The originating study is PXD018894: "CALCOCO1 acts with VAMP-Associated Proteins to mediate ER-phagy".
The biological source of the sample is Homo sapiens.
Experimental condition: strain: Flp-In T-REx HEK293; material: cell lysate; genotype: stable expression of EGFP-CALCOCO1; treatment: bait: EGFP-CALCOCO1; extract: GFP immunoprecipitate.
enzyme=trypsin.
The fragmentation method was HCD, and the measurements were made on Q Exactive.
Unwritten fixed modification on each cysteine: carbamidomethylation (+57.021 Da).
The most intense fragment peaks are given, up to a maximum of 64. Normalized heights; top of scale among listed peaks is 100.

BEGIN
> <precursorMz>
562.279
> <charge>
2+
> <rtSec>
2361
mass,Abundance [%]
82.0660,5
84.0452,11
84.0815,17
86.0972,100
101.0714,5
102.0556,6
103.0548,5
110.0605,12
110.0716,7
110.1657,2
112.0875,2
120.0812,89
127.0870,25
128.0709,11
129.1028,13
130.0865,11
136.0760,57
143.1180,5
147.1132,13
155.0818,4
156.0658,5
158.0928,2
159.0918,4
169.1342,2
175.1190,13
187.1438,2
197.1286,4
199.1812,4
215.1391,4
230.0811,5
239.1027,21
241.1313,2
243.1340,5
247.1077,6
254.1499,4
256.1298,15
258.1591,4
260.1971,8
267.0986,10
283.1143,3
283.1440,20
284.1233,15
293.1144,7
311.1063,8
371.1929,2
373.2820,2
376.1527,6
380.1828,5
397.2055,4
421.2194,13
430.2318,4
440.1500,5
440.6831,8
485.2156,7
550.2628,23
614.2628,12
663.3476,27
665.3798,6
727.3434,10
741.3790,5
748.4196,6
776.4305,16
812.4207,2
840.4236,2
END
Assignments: 175.1190 y1+, 485.2156 y3+, 614.2628 y4+, 727.3434 y5+, 840.4236 y6+, 155.0818 b1+, 284.1233 b2+, 397.2055 b3+, 158.0928 y1-NH3+, 421.2194 y3-CH4SO+, 550.2628 y4-CH4SO+, 663.3476 y5-CH4SO+, 776.4305 y6-CH4SO+, 267.0986 b2-NH3+, 380.1828 b3-NH3+, 127.0870 a1+, 256.1298 a2+, 440.1500 internal-EYM(ox), 84.0452 imm. E-H2O, 86.0972 imm. L/I, 101.0714 imm. Q, 102.0556 imm. E, 112.0875 imm. R-NH3, 136.0760 imm. Y
Match: (+26)-QELLEYM(ox)R
Posterior probability: 70%
Not ruled out: something else (30%)